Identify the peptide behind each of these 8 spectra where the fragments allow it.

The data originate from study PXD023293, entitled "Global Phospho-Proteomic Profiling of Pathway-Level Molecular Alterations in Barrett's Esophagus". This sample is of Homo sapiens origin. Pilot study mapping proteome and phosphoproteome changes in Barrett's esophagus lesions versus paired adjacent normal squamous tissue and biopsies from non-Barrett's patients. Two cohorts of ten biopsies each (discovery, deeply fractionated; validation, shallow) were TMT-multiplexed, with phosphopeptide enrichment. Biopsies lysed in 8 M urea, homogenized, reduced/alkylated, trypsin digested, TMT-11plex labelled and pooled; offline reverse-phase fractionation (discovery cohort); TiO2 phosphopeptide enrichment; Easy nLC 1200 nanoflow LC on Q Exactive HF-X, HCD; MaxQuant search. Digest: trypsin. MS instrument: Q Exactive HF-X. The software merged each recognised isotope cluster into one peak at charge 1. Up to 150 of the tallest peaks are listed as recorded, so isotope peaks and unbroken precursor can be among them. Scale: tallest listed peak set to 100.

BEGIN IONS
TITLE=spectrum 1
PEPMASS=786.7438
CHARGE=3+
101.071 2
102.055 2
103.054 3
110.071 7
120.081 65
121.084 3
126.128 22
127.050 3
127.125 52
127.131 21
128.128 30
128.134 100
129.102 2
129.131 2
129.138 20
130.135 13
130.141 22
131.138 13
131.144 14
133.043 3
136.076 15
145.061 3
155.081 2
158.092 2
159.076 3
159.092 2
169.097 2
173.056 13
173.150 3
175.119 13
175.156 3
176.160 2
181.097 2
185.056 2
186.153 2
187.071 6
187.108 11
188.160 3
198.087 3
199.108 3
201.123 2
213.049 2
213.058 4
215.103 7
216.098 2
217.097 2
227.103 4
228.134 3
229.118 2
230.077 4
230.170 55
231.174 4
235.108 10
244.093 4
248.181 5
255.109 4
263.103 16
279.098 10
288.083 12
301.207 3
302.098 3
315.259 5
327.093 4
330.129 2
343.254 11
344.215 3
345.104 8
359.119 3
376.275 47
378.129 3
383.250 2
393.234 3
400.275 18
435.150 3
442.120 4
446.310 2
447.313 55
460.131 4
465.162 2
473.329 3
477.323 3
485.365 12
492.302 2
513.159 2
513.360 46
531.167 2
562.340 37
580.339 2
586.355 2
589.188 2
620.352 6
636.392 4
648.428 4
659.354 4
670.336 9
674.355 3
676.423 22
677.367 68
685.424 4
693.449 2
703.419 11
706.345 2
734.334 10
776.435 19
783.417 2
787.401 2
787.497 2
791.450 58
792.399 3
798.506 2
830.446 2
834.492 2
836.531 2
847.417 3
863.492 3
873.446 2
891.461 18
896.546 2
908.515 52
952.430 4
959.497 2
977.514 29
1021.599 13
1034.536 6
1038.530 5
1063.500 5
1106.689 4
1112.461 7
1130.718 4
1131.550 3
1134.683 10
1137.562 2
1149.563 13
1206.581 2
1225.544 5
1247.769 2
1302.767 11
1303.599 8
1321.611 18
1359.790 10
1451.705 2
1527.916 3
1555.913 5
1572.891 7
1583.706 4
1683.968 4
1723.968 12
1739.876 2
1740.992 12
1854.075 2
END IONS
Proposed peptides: no confident match

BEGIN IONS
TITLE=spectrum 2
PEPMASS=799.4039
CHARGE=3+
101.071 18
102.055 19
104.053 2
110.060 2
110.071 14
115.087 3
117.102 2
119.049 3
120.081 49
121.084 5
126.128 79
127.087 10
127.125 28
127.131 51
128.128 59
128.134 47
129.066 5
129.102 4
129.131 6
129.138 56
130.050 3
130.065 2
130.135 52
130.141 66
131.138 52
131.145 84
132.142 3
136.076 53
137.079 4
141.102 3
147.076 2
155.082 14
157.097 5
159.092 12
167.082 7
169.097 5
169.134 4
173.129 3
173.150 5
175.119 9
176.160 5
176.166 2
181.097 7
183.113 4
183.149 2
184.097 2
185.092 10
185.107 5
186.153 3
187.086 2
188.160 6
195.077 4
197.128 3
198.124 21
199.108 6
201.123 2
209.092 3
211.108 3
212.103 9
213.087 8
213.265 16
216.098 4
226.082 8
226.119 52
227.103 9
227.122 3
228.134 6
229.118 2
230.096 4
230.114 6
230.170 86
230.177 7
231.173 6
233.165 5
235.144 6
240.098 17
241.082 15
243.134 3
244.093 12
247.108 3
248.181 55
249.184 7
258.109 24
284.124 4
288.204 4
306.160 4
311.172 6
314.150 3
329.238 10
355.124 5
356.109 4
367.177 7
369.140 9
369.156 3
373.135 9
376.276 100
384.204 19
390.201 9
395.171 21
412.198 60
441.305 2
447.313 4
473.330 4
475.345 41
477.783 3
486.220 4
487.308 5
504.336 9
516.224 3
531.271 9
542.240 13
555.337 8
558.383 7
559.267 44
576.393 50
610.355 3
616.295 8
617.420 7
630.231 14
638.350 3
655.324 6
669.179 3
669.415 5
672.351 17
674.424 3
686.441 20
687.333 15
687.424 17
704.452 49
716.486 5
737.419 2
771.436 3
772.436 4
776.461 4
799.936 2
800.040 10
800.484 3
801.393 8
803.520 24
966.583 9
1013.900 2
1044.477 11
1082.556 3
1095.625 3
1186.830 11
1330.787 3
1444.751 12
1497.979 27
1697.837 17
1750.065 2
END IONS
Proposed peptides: no peptide assigned

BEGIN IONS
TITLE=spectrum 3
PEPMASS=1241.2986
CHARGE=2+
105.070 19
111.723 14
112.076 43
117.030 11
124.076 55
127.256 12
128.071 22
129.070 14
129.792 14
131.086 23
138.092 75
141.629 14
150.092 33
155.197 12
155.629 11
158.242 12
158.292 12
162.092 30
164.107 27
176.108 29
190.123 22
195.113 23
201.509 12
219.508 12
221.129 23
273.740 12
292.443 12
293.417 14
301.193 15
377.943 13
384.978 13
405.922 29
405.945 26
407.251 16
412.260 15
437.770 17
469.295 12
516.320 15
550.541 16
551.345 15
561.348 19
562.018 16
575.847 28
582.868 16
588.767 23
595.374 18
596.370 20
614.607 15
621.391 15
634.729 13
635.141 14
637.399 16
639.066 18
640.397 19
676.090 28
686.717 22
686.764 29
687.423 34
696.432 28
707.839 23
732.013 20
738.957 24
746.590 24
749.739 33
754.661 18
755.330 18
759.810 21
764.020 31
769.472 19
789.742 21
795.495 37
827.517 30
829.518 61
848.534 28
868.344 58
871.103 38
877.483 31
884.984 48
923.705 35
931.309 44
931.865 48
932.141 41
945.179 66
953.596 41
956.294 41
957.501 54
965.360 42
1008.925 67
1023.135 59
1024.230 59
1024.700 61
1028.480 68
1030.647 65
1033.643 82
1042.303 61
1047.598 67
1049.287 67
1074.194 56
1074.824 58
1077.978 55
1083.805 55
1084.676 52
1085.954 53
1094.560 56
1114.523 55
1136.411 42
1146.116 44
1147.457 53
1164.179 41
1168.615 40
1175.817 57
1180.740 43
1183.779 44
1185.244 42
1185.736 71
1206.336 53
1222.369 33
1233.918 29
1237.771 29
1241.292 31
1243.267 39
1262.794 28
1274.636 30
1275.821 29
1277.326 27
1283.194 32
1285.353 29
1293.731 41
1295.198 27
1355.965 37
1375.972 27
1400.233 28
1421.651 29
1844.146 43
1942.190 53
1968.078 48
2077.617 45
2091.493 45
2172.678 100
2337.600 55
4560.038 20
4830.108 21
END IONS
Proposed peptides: {"(tmt)-K(tmt)VLNNGTLRILQVTPK(tmt)": "25%", "something unlisted": "75%"}
Fragment matches: 1183.779: y8 | 1084.676: b6 | 1185.736: b7 | 1241.292: p 2+

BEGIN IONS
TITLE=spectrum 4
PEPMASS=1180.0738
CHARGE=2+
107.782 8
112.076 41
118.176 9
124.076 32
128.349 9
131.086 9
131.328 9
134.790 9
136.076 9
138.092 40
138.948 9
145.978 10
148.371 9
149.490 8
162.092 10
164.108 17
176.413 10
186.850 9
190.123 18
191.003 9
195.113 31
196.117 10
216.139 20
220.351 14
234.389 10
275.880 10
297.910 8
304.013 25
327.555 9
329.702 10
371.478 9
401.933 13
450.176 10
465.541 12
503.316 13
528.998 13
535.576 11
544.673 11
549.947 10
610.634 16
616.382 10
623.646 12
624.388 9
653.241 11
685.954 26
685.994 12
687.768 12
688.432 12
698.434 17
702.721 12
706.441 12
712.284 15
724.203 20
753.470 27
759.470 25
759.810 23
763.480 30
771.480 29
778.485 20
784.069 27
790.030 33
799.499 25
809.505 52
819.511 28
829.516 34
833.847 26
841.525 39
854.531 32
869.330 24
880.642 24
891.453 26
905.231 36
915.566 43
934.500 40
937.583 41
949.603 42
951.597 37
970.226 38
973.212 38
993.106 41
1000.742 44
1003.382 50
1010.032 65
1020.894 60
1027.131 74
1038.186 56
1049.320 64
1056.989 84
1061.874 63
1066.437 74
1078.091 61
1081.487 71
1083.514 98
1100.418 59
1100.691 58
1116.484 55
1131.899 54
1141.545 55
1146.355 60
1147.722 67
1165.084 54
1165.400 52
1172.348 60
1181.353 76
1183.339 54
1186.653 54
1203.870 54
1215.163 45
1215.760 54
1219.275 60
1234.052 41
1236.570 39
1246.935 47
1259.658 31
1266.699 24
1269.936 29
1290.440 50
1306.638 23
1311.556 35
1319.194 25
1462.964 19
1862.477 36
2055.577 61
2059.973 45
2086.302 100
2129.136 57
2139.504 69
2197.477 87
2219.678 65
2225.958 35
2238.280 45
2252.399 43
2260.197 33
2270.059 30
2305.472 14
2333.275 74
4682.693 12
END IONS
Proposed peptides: no peptide assigned

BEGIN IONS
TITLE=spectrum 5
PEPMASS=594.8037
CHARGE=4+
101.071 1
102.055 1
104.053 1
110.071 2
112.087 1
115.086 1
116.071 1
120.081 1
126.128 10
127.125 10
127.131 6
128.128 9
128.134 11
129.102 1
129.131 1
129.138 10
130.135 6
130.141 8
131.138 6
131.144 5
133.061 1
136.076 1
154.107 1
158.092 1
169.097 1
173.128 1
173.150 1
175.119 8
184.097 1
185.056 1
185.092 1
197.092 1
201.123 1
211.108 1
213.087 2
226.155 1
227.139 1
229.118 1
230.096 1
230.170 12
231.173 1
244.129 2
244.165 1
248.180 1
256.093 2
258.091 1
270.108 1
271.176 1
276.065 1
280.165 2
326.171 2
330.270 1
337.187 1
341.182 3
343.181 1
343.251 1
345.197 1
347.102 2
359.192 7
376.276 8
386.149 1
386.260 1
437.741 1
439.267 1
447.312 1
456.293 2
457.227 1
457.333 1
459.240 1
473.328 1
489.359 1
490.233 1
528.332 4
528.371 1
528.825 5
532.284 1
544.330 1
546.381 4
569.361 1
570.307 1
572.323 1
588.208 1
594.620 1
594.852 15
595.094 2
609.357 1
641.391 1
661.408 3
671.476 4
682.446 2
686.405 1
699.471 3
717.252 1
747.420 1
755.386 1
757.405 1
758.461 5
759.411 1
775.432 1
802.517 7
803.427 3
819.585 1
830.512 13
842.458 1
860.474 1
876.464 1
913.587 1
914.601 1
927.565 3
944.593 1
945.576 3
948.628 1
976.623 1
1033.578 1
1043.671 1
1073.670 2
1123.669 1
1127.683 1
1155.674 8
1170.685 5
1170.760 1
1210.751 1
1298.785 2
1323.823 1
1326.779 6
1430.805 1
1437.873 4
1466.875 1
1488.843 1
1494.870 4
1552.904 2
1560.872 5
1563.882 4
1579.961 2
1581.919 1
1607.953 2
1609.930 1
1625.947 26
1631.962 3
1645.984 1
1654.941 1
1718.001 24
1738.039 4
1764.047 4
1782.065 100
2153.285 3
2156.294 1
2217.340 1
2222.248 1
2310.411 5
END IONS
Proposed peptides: no peptide assigned

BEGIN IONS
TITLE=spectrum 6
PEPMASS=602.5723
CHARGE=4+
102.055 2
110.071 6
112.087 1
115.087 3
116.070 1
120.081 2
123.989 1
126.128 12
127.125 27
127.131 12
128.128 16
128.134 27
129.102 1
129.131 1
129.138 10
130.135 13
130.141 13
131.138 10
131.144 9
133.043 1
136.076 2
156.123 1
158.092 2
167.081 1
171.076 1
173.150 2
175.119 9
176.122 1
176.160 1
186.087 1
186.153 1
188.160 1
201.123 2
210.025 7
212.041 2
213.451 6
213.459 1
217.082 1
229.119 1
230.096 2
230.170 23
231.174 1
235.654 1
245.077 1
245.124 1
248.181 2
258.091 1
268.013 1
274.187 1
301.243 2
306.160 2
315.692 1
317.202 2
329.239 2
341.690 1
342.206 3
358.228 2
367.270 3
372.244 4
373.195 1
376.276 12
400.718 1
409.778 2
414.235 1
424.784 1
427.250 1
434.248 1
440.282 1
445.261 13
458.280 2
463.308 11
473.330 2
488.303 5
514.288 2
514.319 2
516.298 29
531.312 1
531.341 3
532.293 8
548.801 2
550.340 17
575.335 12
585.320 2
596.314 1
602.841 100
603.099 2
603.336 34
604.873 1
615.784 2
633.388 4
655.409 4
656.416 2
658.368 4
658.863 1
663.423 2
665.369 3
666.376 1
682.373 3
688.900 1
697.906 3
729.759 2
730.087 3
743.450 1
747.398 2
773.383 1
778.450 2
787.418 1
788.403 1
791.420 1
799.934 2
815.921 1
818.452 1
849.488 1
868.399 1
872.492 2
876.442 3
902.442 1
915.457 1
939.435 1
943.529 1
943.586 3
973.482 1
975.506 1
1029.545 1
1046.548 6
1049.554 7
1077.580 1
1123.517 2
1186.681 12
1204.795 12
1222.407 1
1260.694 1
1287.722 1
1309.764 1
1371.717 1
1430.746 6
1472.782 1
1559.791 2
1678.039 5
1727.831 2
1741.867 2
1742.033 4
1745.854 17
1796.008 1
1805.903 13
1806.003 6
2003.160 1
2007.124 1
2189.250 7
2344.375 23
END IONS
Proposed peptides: unidentified

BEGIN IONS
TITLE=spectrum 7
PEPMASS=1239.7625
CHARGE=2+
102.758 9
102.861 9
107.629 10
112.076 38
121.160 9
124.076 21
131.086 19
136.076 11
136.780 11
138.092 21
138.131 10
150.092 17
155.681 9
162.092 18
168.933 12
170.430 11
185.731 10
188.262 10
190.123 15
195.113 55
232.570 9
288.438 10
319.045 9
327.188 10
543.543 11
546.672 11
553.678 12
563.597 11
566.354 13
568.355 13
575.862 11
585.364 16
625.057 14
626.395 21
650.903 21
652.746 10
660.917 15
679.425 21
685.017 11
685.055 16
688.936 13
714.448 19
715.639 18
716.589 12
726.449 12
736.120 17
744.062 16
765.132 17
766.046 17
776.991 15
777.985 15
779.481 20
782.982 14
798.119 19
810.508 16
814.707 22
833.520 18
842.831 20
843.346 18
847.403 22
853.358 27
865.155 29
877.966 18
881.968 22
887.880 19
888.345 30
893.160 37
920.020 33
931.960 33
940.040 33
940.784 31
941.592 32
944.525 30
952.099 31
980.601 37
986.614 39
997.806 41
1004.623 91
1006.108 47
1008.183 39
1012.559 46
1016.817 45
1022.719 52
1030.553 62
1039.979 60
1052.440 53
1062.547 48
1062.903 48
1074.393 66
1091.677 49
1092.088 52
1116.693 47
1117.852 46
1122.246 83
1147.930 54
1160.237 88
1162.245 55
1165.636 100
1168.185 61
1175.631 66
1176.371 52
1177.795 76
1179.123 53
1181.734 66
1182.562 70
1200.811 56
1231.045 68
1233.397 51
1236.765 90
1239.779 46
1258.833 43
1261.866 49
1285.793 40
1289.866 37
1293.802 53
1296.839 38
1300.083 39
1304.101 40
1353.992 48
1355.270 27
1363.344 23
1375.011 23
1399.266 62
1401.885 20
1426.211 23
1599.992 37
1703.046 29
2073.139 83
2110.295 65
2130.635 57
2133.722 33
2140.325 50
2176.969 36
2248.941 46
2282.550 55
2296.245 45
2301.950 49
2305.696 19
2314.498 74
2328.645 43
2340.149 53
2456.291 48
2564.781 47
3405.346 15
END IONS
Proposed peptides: {"(tmt)-GAGK(tmt)AK(tmt)LDVQFAGTAK(tmt)": "35%", "something unlisted": "65%"}
Fragment matches: 1165.636: y9 | 1200.811: b6 | 1296.839: b7-NH3

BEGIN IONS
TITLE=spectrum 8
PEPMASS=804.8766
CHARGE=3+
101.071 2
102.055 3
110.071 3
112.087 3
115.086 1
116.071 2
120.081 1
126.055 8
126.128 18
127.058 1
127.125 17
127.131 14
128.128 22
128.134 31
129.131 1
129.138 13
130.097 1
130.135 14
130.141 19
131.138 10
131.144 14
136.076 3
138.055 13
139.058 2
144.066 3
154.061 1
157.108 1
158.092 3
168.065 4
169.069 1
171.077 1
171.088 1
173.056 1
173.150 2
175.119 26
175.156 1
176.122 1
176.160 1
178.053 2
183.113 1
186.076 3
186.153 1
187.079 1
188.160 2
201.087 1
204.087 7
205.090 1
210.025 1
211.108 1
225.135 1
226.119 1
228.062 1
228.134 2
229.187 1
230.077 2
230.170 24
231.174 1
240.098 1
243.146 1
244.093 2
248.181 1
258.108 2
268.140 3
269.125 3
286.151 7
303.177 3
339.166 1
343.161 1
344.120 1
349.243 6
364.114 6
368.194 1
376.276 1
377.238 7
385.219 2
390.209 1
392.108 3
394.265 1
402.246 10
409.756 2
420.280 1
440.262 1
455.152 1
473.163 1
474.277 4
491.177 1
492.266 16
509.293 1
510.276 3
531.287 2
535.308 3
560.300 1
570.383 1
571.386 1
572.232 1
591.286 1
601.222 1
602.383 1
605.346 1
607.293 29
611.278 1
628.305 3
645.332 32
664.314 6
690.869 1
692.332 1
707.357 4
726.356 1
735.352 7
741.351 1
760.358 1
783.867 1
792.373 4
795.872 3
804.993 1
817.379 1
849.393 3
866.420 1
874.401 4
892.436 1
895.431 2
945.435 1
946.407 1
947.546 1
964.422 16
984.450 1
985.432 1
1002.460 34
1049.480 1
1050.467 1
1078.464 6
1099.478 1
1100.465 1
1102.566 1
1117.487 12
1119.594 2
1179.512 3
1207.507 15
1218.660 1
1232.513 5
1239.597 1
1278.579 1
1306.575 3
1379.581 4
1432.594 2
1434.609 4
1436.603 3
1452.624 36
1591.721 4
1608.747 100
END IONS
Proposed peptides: no confident match